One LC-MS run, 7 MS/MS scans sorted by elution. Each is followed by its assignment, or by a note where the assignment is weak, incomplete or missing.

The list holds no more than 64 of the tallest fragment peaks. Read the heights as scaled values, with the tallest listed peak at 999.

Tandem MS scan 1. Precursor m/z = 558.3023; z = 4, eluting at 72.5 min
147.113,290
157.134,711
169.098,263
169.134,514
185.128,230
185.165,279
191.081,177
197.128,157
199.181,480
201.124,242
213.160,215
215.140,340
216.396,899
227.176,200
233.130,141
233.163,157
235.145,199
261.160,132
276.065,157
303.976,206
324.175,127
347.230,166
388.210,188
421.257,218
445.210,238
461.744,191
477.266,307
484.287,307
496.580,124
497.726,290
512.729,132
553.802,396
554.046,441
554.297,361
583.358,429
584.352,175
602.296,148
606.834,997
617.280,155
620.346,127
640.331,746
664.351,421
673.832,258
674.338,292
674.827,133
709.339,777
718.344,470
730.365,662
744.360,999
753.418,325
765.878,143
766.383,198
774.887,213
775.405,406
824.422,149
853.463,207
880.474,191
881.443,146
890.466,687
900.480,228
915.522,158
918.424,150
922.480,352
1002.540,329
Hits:
1. ELEHALERNEVDLVVHSLK | high, 90%
Monoisotopic mass: 2229.1753 Da
Error: +2.1 ppm
Residues the ladder does not order: E1-E3, H4-D12, S17-L18
Peak labels:
147.113,290 y1+
157.134,711 n/a
169.098,263 n/a
169.134,514 n/a
185.128,230 n/a
185.165,279 n/a
191.081,177 n/a
197.128,157 n/a
199.181,480 n/a
201.124,242 n/a
213.160,215 n/a
215.140,340 a2+
216.396,899 n/a
227.176,200 n/a
233.130,141 n/a
233.163,157 n/a
235.145,199 n/a
261.160,132 n/a
276.065,157 n/a
303.976,206 n/a
324.175,127 n/a
347.230,166 y3+
388.210,188 n/a
421.257,218 n/a
445.210,238 n/a
461.744,191 n/a
477.266,307 n/a
484.287,307 y4+
496.580,124 n/a
497.726,290 n/a
512.729,132 n/a
553.802,396 precursor-H2O++++
554.046,441 precursor-NH3++++
554.297,361 precursor-NH3++++ M+1
583.358,429 y5+
584.352,175 n/a
602.296,148 b10-H2O++
606.834,997 n/a
617.280,155 n/a
620.346,127 y16+++
640.331,746 n/a
664.351,421 n/a
673.832,258 n/a
674.338,292 n/a
674.827,133 n/a
709.339,777 b12-H2O++
718.344,470 b12++
730.365,662 n/a
744.360,999 n/a
753.418,325 n/a
765.878,143 b13-H2O++
766.383,198 b13-H2O++ M+1
774.887,213 b13++
775.405,406 n/a
824.422,149 b14++
853.463,207 n/a
880.474,191 n/a
881.443,146 n/a
890.466,687 n/a
900.480,228 n/a
915.522,158 n/a
918.424,150 n/a
922.480,352 n/a
1002.540,329 n/a
Probably co-isolated: LHGLPEQFLYGTATK, 3+, precursor 558.97. Ions: b4+ 421.257, y5+ 477.266, y6+ 640.331, y7+ 753.418, y8+ 900.480, b8+ 922.480

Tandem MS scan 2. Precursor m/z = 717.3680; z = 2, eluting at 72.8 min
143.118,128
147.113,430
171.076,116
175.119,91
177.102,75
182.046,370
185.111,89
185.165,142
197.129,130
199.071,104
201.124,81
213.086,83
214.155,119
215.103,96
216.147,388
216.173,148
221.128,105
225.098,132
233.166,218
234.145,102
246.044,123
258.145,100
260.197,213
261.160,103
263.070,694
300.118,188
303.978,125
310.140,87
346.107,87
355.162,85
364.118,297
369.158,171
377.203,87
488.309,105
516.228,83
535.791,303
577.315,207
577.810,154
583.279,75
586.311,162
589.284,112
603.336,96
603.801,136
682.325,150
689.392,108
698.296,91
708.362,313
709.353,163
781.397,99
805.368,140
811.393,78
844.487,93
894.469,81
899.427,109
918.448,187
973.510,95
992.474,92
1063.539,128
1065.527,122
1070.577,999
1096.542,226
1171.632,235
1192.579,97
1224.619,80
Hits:
1. QLEC(+57.02)TLQDLVSK | moderate, 70%
Peak labels:
143.118,128 n/a
147.113,430 y1+
171.076,116 n/a
175.119,91 n/a
177.102,75 n/a
182.046,370 n/a
185.111,89 n/a
185.165,142 n/a
197.129,130 n/a
199.071,104 n/a
201.124,81 n/a
213.086,83 n/a
214.155,119 a2+
215.103,96 n/a
216.147,388 n/a
216.173,148 n/a
221.128,105 n/a
225.098,132 n/a
233.166,218 n/a
234.145,102 y2+
246.044,123 n/a
258.145,100 n/a
260.197,213 n/a
261.160,103 n/a
263.070,694 n/a
300.118,188 n/a
303.978,125 n/a
310.140,87 n/a
346.107,87 n/a
355.162,85 n/a
364.118,297 n/a
369.158,171 n/a
377.203,87 n/a
488.309,105 n/a
516.228,83 n/a
535.791,303 n/a
577.315,207 n/a
577.810,154 n/a
583.279,75 n/a
586.311,162 n/a
589.284,112 n/a
603.336,96 n/a
603.801,136 n/a
682.325,150 n/a
689.392,108 y6+
698.296,91 n/a
708.362,313 precursor-H2O++
709.353,163 n/a
781.397,99 n/a
805.368,140 n/a
811.393,78 n/a
844.487,93 n/a
894.469,81 n/a
899.427,109 n/a
918.448,187 n/a
973.510,95 n/a
992.474,92 n/a
1063.539,128 y9+
1065.527,122 n/a
1070.577,999 n/a
1096.542,226 n/a
1171.632,235 n/a
1192.579,97 y10+
1224.619,80 n/a
Probably co-isolated: DM(+15.99)TPEQLDDILK, 2+, precursor 717.34. Ions: y2+ 260.197, b2+ 263.070, b3+ 364.118, y4+ 488.309, y5+ 603.336, y9+ 1070.577

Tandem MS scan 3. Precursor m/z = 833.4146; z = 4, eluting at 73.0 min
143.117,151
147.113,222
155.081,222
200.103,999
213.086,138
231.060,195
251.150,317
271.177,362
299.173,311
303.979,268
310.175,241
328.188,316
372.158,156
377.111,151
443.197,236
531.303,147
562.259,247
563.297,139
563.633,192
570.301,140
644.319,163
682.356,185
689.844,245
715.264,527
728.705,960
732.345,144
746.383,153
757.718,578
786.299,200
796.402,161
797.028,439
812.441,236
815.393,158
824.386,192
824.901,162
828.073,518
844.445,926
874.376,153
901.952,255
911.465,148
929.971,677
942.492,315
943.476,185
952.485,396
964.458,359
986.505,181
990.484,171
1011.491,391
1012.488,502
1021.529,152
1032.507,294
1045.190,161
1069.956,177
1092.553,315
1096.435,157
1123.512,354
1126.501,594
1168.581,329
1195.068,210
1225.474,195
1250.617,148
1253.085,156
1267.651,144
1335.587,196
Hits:
1. GAAVGETLKDPEVC(+57.02)TDPVQLTTHAM(+15.99)GVNIYK | high, 90%
Monoisotopic mass: 3329.6272 Da
Error: +0.6 ppm
Residues the ladder does not order: G1-A3, G5-D10, P11-E12, P17-V18, T21-H23, A24-I29
Peak labels:
143.117,151 n/a
147.113,222 y1+
155.081,222 n/a
200.103,999 b3+
213.086,138 n/a
231.060,195 n/a
251.150,317 n/a
271.177,362 a4+
299.173,311 b4+
303.979,268 n/a
310.175,241 y2+
328.188,316 n/a
372.158,156 n/a
377.111,151 int(C(+57.02)TD)
443.197,236 n/a
531.303,147 n/a
562.259,247 n/a
563.297,139 y15+++
563.633,192 y15+++ M+1
570.301,140 n/a
644.319,163 n/a
682.356,185 y12++
689.844,245 n/a
715.264,527 n/a
728.705,960 n/a
732.345,144 n/a
746.383,153 y13++
757.718,578 n/a
786.299,200 n/a
796.402,161 n/a
797.028,439 n/a
812.441,236 y15-CH4SO++
815.393,158 n/a
824.386,192 n/a
824.901,162 n/a
828.073,518 n/a
844.445,926 y15++
874.376,153 n/a
901.952,255 y16++
911.465,148 y8+
929.971,677 n/a
942.492,315 b10+
943.476,185 y17-H2O++
952.485,396 y17++
964.458,359 n/a
986.505,181 n/a
990.484,171 n/a
1011.491,391 y27+++
1012.488,502 n/a
1021.529,152 b11-H2O+
1032.507,294 y18++
1045.190,161 n/a
1069.956,177 n/a
1092.553,315 n/a
1096.435,157 n/a
1123.512,354 n/a
1126.501,594 n/a
1168.581,329 b12+
1195.068,210 y21++
1225.474,195 n/a
1250.617,148 y11+
1253.085,156 n/a
1267.651,144 b13+
1335.587,196 n/a

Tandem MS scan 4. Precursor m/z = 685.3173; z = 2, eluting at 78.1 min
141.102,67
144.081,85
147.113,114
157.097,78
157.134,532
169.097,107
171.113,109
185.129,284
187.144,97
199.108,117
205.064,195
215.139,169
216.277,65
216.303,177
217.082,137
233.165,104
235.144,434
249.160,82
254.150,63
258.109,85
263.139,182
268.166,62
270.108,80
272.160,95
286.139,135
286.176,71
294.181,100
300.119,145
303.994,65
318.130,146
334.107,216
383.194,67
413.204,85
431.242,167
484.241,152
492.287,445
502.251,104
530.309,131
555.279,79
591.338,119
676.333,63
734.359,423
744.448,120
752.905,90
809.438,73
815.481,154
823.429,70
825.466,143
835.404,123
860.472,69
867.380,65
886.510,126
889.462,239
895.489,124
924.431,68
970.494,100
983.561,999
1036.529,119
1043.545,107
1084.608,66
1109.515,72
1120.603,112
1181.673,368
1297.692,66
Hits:
1. M(+15.99)GEFPWQM(+15.99)AIK | high, 90%
Monoisotopic mass: 1368.6206 Da
Error: -0.4 ppm
Residues the ladder does not order: M1-G2, P5-I10
Peak labels:
141.102,67 n/a
144.081,85 n/a
147.113,114 y1+
157.097,78 n/a
157.134,532 n/a
169.097,107 n/a
171.113,109 n/a
185.129,284 n/a
187.144,97 n/a
199.108,117 n/a
205.064,195 b2+
215.139,169 n/a
216.277,65 n/a
216.303,177 n/a
217.082,137 n/a
233.165,104 n/a
235.144,434 n/a
249.160,82 n/a
254.150,63 n/a
258.109,85 n/a
263.139,182 n/a
268.166,62 n/a
270.108,80 b3-CH4SO+
272.160,95 n/a
286.139,135 n/a
286.176,71 n/a
294.181,100 n/a
300.119,145 n/a
303.994,65 n/a
318.130,146 n/a
334.107,216 b3+
383.194,67 n/a
413.204,85 n/a
431.242,167 n/a
484.241,152 n/a
492.287,445 n/a
502.251,104 n/a
530.309,131 n/a
555.279,79 n/a
591.338,119 n/a
676.333,63 n/a
734.359,423 n/a
744.448,120 n/a
752.905,90 n/a
809.438,73 n/a
815.481,154 n/a
823.429,70 n/a
825.466,143 y7-CH4SO+
835.404,123 n/a
860.472,69 n/a
867.380,65 n/a
886.510,126 n/a
889.462,239 y7+
895.489,124 n/a
924.431,68 n/a
970.494,100 n/a
983.561,999 n/a
1036.529,119 y8+
1043.545,107 n/a
1084.608,66 n/a
1109.515,72 n/a
1120.603,112 n/a
1181.673,368 n/a
1297.692,66 n/a

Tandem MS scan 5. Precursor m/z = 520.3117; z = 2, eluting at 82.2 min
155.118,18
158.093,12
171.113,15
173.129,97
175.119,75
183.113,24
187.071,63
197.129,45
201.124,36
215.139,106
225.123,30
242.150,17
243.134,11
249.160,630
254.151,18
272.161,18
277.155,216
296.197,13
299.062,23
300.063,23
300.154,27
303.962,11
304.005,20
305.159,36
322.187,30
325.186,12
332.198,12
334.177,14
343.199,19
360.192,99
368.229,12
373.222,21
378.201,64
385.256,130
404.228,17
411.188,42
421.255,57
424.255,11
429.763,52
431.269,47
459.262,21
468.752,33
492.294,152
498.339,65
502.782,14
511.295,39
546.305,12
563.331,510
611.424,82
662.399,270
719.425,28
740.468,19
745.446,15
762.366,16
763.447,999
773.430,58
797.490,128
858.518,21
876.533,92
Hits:
1. ELGELLPLR | very high, 99%
Monoisotopic mass: 1038.6073 Da
Error: +1.4 ppm
Residues the ladder does not order: E1-L2, P7-L8
Peak labels:
155.118,18 n/a
158.093,12 y1-NH3+
171.113,15 n/a
173.129,97 n/a
175.119,75 y1+
183.113,24 n/a
187.071,63 n/a
197.129,45 n/a
201.124,36 n/a
215.139,106 a2+
225.123,30 b2-H2O+
242.150,17 n/a
243.134,11 b2+
249.160,630 n/a
254.151,18 n/a
272.161,18 a3+
277.155,216 n/a
296.197,13 n/a
299.062,23 n/a
300.063,23 n/a
300.154,27 b3+
303.962,11 n/a
304.005,20 n/a
305.159,36 n/a
322.187,30 n/a
325.186,12 n/a
332.198,12 n/a
334.177,14 n/a
343.199,19 n/a
360.192,99 n/a
368.229,12 y3-NH3+
373.222,21 n/a
378.201,64 n/a
385.256,130 y3+
404.228,17 n/a
411.188,42 b4-H2O+
421.255,57 n/a
424.255,11 n/a
429.763,52 n/a
431.269,47 n/a
459.262,21 n/a
468.752,33 n/a
492.294,152 n/a
498.339,65 y4+
502.782,14 n/a
511.295,39 n/a
546.305,12 n/a
563.331,510 n/a
611.424,82 y5+
662.399,270 n/a
719.425,28 n/a
740.468,19 y6+
745.446,15 n/a
762.366,16 n/a
763.447,999 n/a
773.430,58 n/a
797.490,128 y7+
858.518,21 n/a
876.533,92 n/a
Probably co-isolated: YLTVAAVFR, 2+, precursor 520.30. Ions: b2+ 277.155, y2+ 322.187, b3+ 378.201, y3+ 421.255, y4+ 492.294, y5+ 563.331, y6+ 662.399, y7+ 763.447, y8+ 876.533

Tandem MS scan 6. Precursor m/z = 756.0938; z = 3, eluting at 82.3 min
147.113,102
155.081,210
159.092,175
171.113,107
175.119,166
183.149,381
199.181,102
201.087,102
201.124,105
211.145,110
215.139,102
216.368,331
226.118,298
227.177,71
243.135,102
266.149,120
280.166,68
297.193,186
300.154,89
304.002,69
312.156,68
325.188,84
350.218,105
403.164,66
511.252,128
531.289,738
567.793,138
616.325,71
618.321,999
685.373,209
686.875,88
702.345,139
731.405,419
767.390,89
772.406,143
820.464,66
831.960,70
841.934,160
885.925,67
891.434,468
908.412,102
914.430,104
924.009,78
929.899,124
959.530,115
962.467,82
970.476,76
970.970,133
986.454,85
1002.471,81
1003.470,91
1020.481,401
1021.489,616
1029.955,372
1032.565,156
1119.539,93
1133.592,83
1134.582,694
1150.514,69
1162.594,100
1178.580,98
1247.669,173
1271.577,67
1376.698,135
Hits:
1. LVHAALSEELAGPVHALAIQAR | low, 60%
Peak labels:
147.113,102 n/a
155.081,210 n/a
159.092,175 n/a
171.113,107 n/a
175.119,166 y1+
183.149,381 n/a
199.181,102 n/a
201.087,102 n/a
201.124,105 n/a
211.145,110 n/a
215.139,102 n/a
216.368,331 n/a
226.118,298 n/a
227.177,71 n/a
243.135,102 n/a
266.149,120 n/a
280.166,68 n/a
297.193,186 n/a
300.154,89 n/a
304.002,69 n/a
312.156,68 n/a
325.188,84 n/a
350.218,105 b3+
403.164,66 n/a
511.252,128 n/a
531.289,738 n/a
567.793,138 n/a
616.325,71 n/a
618.321,999 n/a
685.373,209 b14-H2O++
686.875,88 n/a
702.345,139 n/a
731.405,419 n/a
767.390,89 n/a
772.406,143 n/a
820.464,66 n/a
831.960,70 n/a
841.934,160 n/a
885.925,67 n/a
891.434,468 n/a
908.412,102 n/a
914.430,104 n/a
924.009,78 n/a
929.899,124 n/a
959.530,115 n/a
962.467,82 n/a
970.476,76 n/a
970.970,133 n/a
986.454,85 n/a
1002.471,81 n/a
1003.470,91 n/a
1020.481,401 n/a
1021.489,616 n/a
1029.955,372 n/a
1032.565,156 n/a
1119.539,93 n/a
1133.592,83 n/a
1134.582,694 n/a
1150.514,69 n/a
1162.594,100 n/a
1178.580,98 n/a
1247.669,173 n/a
1271.577,67 n/a
1376.698,135 n/a
Probably co-isolated: GPAVGIDLGTTYSC(+57.02)VGVFQHGK, 3+, precursor 755.04. Ions: y1+ 147.113, b2+ 155.081, b3+ 226.118, b4+ 325.188, y5+ 616.325, y7+ 772.406

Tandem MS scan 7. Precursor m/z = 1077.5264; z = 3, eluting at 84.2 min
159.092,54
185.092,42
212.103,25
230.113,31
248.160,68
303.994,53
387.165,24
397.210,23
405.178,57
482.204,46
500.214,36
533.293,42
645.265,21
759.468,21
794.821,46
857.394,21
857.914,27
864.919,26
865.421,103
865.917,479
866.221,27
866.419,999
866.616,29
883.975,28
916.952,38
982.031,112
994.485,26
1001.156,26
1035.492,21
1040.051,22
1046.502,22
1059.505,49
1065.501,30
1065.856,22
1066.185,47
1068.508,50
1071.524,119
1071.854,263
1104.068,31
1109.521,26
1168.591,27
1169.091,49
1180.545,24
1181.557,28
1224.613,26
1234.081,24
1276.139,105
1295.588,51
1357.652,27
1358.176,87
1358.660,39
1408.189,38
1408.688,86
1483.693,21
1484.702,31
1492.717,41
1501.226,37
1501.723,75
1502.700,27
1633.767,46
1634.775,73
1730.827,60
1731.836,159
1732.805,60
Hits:
1. QTWTYSQEEDPVREQSGLEAHLLGLDTK | high, 90%
Monoisotopic mass: 3229.5528 Da
Error: +1.4 ppm
Residues the ladder does not order: Q1-T2, S6-Q7, E9-D10, P11-V12, R13-H21, G24-D26, T27-K28
Peak labels:
159.092,54 W immonium
185.092,42 n/a
212.103,25 b2-H2O+
230.113,31 b2+
248.160,68 y2+
303.994,53 n/a
387.165,24 n/a
397.210,23 n/a
405.178,57 n/a
482.204,46 n/a
500.214,36 b4-NH3+
533.293,42 y5+
645.265,21 n/a
759.468,21 y7+
794.821,46 n/a
857.394,21 n/a
857.914,27 n/a
864.919,26 n/a
865.421,103 n/a
865.917,479 n/a
866.221,27 n/a
866.419,999 n/a
866.616,29 n/a
883.975,28 y16++
916.952,38 n/a
982.031,112 y18++
994.485,26 n/a
1001.156,26 y26+++
1035.492,21 n/a
1040.051,22 n/a
1046.502,22 n/a
1059.505,49 n/a
1065.501,30 n/a
1065.856,22 n/a
1066.185,47 n/a
1068.508,50 n/a
1071.524,119 precursor-H2O+++
1071.854,263 precursor-NH3+++
1104.068,31 y20++
1109.521,26 n/a
1168.591,27 y21++
1169.091,49 y21++ M+1
1180.545,24 n/a
1181.557,28 n/a
1224.613,26 n/a
1234.081,24 n/a
1276.139,105 y23++
1295.588,51 n/a
1357.652,27 y24++
1358.176,87 n/a
1358.660,39 n/a
1408.189,38 y25++
1408.688,86 y25++ M+1
1483.693,21 b26-NH3++
1484.702,31 n/a
1492.717,41 y26-NH3++
1501.226,37 y26++
1501.723,75 y26++ M+1
1502.700,27 n/a
1633.767,46 n/a
1634.775,73 n/a
1730.827,60 n/a
1731.836,159 n/a
1732.805,60 n/a

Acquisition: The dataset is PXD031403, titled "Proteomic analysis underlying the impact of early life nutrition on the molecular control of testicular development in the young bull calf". In terms of species, the sample is from Bos taurus. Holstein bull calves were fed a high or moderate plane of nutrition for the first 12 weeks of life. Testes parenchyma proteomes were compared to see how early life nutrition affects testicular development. Conditions of this sample: material: testes parenchyma. Digestion of the proteins employed trypsin. Instrument: Q Exactive, HCD.